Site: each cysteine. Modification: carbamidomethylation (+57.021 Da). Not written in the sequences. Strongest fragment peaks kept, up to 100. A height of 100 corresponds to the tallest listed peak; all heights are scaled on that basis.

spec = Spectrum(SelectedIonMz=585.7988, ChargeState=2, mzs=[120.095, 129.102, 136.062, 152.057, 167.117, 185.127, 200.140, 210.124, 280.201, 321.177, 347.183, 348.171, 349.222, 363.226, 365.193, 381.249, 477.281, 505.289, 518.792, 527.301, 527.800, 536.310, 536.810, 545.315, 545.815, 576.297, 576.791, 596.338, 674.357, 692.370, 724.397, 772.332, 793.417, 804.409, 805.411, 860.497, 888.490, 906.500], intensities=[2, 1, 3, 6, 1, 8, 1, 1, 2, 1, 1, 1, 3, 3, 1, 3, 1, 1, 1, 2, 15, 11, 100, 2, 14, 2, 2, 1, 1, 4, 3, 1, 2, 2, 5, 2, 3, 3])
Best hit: R(+10)IS(ph)QSQPVR(+10)
Match confidence: 99%
Chemical formula: C32[13C]12H80N9[15N]8O17P
Precursor error: +0.8 ppm
Matched intensity: 63%
Precursor neutral mass: 1169.583 Da
Residues whose order the peaks leave open: R1-I2, S5-Q6, P7-V8
Interpreted peaks:
167.117,y1-18
185.127,y1
280.201,b2
349.222,b3-98
381.249,y3
477.281,b4-98
536.810,parent-98(2+)
576.791,parent-18(2+)
596.338,y5
692.370,b6-98
724.397,y6
772.332,b6-18
793.417,y7-98
888.490,b8-98
906.500,y8-98

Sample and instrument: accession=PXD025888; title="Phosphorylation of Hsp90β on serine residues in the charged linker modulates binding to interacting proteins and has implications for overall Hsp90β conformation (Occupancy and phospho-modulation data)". The material is from Homo sapiens. Source instrument: Orbitrap Fusion.